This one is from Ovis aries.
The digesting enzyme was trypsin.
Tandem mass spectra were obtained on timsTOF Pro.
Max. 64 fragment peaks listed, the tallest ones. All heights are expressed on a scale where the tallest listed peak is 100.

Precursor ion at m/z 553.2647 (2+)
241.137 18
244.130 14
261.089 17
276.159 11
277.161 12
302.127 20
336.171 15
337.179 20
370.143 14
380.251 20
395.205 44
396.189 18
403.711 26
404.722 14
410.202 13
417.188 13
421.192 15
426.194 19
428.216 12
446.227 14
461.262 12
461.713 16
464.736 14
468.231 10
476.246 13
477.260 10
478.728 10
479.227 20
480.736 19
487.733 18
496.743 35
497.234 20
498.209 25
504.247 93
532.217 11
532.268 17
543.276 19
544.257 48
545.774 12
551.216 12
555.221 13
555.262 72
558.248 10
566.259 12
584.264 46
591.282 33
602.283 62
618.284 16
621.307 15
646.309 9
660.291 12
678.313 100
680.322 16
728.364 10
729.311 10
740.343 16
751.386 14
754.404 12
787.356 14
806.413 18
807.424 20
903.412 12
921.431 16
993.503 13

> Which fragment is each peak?
int DK = 244.130, y2 = 276.159, y7++ = 403.711, b4-H2O = 410.202, b4 = 428.216, y9-H2O++ = 487.733, y9++ = 496.743, b5-H2O = 497.234, y4 = 504.247, precursor-H2O++ = 544.257, b6-H2O = 584.264, y5 = 591.282, b6 = 602.283, y6-H2O = 660.291, y6 = 678.313, y7 = 806.413, y8-H2O = 903.412, y8 = 921.431

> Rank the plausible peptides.
[+42.0106]-AADKSSPMEK
Match confidence: 0.99

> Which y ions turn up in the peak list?
y2, y4, y5, y6, y7, y8 and y9.

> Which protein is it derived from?
Indoleamine 2,3-dioxygenase 1 (INDO, B6VEZ9), residues 2 to 11; it is shared, with other genes numbering 2.